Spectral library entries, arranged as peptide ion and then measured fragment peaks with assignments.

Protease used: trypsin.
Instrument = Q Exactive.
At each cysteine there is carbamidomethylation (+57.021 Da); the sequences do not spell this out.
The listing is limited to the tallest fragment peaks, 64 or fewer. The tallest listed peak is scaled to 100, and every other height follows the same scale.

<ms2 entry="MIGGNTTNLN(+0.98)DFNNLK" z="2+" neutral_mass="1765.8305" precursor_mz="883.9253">
<mz_array>129.102 130.086 136.076 147.113 164.568 172.116 178.280 185.091 185.128 197.128 199.902 199.914 200.139 216.097 217.137 228.134 229.094 237.157 245.132 284.135 341.147 342.178 353.183 372.098 374.241 397.212 426.200 488.283 492.181 510.190 535.253 591.008 626.402 635.350 728.687 730.695 838.484 865.405 867.411 895.937 978.492 1022.329 1092.537 1193.589 1194.573 1431.701 1485.655 1523.709 1637.439</mz_array>
<intensity_array>10 16 10 15 4 37 4 4 4 6 4 23 4 5 100 5 8 5 12 6 6 4 22 4 14 6 6 18 6 5 11 6 7 33 6 7 8 74 1 7 19 8 26 13 9 13 11 13 11</intensity_array>
<ion>"y1-H2O+" "y1-NH3+" "" "y1+" "" "" "" "" "" "" "" "" "int. NL-CO" "int. NT" "a2+" "int. NL" "int. NN" "" "b2+" "" "" "int. NNL" "" "" "y3+" "" "" "y4+" "" "" "" "" "" "y5+" "" "" "" "y7+" "" "" "y8+" "" "y9+" "y10+" "" "" "" "" ""</ion>
</ms2>
How sure: 95%

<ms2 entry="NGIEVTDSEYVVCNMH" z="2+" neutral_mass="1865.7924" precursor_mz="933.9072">
<mz_array>129.101 136.076 143.118 144.077 156.077 171.113 172.072 183.113 201.124 217.082 226.119 240.135 243.135 257.162 261.157 267.146 268.129 273.119 275.082 285.156 287.118 300.156 312.155 356.194 374.150 380.147 396.189 397.171 401.162 406.122 414.199 415.146 450.237 479.214 505.190 514.217 541.246 543.182 544.168 558.273 559.277 561.192 578.286 596.221 660.260 677.283 695.290 742.311 759.329 766.365 766.441 794.359 905.375 922.392 1138.465 1253.489 1337.518 1354.544 1453.609 1530.822 1550.411 1550.649 1583.652 1790.812</mz_array>
<intensity_array>6 4 5 18 45 5 73 5 7 4 15 14 13 11 4 11 24 3 15 100 14 11 4 4 13 10 7 7 23 7 39 5 5 5 4 4 6 4 18 4 12 93 4 4 91 6 13 7 28 4 4 4 7 44 28 36 10 63 23 6 24 12 15 7</intensity_array>
<ion>"" "immonium Y" "int. GI-CO" "a2+" "y1+" "int. GI" "b2+" "int. VT-H2O" "int. VT" "int. TD" "" "" "int. IE" "a3+" "" "b3-H2O+" "b3-NH3+" "" "int. CN" "b3+" "y2+" "int. GIE" "" "" "int. VCN" "int. SEY" "b4-H2O+" "b4-NH3+" "y3+" "int. CNM" "b4+" "" "" "int. SEYV" "int. VCNM" "" "" "y4-H2O+" "y4-NH3+" "" "" "y4+" "" "" "y5+" "" "" "" "y6+" "" "" "" "" "y7+" "y9+" "y10+" "y11-NH3+" "y11+" "y12+" "" "" "" "" ""</ion>
</ms2>
How sure: 99%

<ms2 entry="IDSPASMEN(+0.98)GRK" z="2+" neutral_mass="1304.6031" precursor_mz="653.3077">
<mz_array>102.055 129.102 141.102 157.096 169.097 175.119 185.091 194.140 201.124 213.084 229.118 232.140 238.118 256.093 256.128 291.533 360.234 364.130 411.691 475.263 495.736 521.744 604.307 694.275 735.342 822.382 823.369 893.400 990.462 1133.151 1158.716 1178.388</mz_array>
<intensity_array>7 52 41 18 52 10 30 8 28 9 72 54 22 17 34 10 100 10 13 58 48 13 15 19 17 87 22 72 36 14 13 17</intensity_array>
<ion>"immonium E" "y1-H2O+" "int. PA-CO" "int. SP-CO" "int. PA" "" "int. SP" "" "a2+" "" "b2+" "" "int. SPA-H2O" "" "int. SPA" "" "y3+" "" "y7++" "y4+" "y9++" "" "y5+" "" "y6+" "y7+" "" "y8+" "y9+" "" "" ""</ion>
</ms2>
How sure: 99%

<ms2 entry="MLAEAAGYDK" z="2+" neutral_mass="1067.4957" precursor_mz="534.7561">
<mz_array>74.061 84.045 84.081 86.097 87.056 102.055 104.053 110.072 115.087 120.081 129.103 130.087 136.076 143.082 147.113 157.134 166.061 172.116 173.093 175.120 185.129 198.626 201.087 204.135 208.108 215.140 217.137 226.119 229.101 236.103 237.135 243.134 246.091 261.156 262.141 272.124 274.122 288.204 311.135 314.171 316.170 336.120 375.169 388.167 392.196 404.227 407.157 425.204 463.235 464.215 478.194 482.225 483.293 487.251 489.257 517.236 517.310 553.261 570.327 624.299 735.334 753.344 824.379 937.461</mz_array>
<intensity_array>4 3 19 45 3 4 55 15 3 2 27 7 14 6 17 3 2 37 2 6 5 9 9 4 3 4 100 13 5 2 5 2 9 25 16 9 4 4 3 4 4 4 3 3 21 2 7 10 4 2 3 29 2 16 24 3 2 23 10 35 5 18 75 13</intensity_array>
<ion>"" "immonium E-H2O" "immonium K-NH3" "immonium L/I" "" "immonium E" "immonium M" "" "int. AA-CO" "" "y1-H2O+" "y1-NH3+" "immonium Y" "int. AA" "y1+" "int. LA-CO" "" "" "int. AE-CO" "" "int. LA" "" "int. AE" "" "" "" "a2+" "" "" "" "" "" "" "" "y2+" "int. AEA" "" "" "" "int. LAE" "b3+" "int. GYD" "" "" "" "" "int. AGYD" "y3+" "" "y4-H2O+" "" "y4+" "" "" "" "" "" "y5+" "" "y6+" "y7-H2O+" "y7+" "y8+" "y9+"</ion>
</ms2>
How sure: 99%